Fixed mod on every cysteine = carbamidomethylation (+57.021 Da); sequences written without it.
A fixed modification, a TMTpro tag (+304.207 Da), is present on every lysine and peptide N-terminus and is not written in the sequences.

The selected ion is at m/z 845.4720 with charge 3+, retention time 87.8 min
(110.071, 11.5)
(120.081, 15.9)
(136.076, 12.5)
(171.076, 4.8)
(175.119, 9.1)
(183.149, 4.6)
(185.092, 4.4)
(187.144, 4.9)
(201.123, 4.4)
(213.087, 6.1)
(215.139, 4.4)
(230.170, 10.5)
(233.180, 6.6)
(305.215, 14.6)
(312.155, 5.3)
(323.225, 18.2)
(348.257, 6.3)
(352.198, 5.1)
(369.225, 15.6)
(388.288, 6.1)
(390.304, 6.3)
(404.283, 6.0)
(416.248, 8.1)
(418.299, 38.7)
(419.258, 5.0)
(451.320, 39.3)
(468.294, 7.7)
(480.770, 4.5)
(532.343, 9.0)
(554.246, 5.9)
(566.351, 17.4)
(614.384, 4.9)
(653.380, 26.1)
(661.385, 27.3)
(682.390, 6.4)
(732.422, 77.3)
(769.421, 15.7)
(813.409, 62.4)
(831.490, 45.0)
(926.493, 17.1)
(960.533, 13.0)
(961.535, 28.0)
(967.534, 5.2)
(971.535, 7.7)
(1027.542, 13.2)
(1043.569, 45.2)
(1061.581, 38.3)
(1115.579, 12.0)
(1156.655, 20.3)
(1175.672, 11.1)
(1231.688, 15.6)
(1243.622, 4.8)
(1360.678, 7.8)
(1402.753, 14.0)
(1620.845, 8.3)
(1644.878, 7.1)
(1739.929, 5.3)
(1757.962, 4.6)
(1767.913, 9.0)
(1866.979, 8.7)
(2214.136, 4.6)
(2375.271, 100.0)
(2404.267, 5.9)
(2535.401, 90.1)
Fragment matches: 136.076 Y immonium | 305.215 whole tag | 404.283 b1 | 451.320 y1 | 532.343 b2 | 614.384 y2 | 1402.753 b9 | 1644.878 b11 | 1757.962 b12
First choice: VQLEELRDDLELYYK (confidence 0.90)
Modified residues: only the fixed ones; Monoisotopic mass: 2533.3925 Da; Precursor error: +0.7 ppm; Matched intensity: 10%; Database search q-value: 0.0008; Stretches of unproven order: L3-D9, L10-E11
Likely also present: NLEAVETLGSTSTICSDK [z=3] - 566.351 y2 | 653.380 y3 | 661.385 b3 | 732.422 b4 | 813.409 y4 | 831.490 b5 | 926.493 y5 | 960.533 b6 | 1027.542 y6 | 1061.581 b7 | 1231.688 b9

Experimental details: Source organism: Rattus norvegicus. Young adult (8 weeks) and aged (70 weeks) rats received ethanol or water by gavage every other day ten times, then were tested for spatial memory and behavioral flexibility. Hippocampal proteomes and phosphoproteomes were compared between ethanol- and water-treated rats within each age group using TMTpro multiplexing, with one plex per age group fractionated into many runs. The sample: material: hippocampus; time: aged (70 weeks old at start); tmt mix: ethanol gavage and water gavage rats; fraction: 22. Proteins were proteolysed with trypsin. Analysis was carried out on Q Exactive HF.